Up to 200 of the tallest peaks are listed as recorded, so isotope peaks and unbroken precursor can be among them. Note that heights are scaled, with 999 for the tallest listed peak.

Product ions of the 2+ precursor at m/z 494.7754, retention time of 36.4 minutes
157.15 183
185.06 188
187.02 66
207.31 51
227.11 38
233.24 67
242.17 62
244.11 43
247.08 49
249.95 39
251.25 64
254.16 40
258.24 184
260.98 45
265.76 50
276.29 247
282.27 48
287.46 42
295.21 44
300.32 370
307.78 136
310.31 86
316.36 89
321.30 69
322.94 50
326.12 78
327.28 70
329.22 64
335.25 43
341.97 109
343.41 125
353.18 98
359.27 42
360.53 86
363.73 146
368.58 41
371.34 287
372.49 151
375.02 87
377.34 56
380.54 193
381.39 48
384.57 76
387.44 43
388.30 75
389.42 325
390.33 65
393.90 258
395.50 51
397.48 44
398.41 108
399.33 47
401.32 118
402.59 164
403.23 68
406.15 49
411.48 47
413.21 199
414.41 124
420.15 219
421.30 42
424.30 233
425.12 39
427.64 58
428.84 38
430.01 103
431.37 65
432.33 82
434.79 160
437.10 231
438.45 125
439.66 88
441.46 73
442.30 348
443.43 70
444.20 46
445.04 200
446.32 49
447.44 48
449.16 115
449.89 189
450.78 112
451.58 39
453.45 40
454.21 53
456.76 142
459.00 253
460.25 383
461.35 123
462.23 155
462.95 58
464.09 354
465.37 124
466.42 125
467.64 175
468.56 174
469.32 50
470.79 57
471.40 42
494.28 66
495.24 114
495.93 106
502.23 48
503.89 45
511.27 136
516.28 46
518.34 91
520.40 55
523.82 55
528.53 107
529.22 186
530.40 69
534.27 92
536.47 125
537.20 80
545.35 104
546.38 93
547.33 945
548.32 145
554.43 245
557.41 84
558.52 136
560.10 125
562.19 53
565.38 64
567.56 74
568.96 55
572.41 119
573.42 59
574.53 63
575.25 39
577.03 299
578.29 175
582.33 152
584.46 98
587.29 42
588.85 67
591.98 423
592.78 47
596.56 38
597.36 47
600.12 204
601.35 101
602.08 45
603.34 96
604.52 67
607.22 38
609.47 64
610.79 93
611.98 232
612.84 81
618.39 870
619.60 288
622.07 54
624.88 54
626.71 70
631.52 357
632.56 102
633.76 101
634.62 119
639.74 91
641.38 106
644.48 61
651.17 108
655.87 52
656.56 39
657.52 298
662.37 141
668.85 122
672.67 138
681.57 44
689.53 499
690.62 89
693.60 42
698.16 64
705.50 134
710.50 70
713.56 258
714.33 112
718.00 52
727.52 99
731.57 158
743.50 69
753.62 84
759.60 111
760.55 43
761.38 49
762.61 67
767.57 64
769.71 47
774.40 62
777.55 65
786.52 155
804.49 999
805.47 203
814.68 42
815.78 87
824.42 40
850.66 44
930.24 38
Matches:
1) ALDAASAITR (prob. 99%)
Calculated mass: 987.5349 Da
Share of listed intensity explained: 29%
Cleavages seen: 7 of 9
Protein match: Receptor expression-enhancing protein (REEP6, A0A8V1ABZ7)
Position in protein: 281-290
Taxon: Gallus gallus
Stretches of unproven order: A1-L2, T9-R10
Assignments: 804.49: y(8); 547.33: y(5); 618.39: y(6); 689.53: y(7); 460.25: y(4); 300.32: b(3); 442.30: b(5); 389.42: y(3); 371.34: b(4); 713.56: b(8); 276.29: y(2); 424.30: b(5)-H2O; 805.47: y(8) iso1; 529.22: b(6); 157.15: a(2) or y(1)-H2O; 582.33: b(7)-H2O; 548.32: y(5) iso1; 461.35: y(4) iso1; 353.18: b(4)-H2O; 690.62: y(7) iso1; 390.33: y(3) iso1; 282.27: b(3)-H2O; 425.12: b(5)-H2O iso1

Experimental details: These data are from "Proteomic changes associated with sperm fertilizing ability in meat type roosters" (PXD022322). Sample origin: Gallus gallus. Recorded for this sample: material: spermatozoa. Protease for the digest: trypsin. What were the spectra measured on? LTQ Orbitrap Velos. The fragment scans are low resolution (about ±0.5 m/z).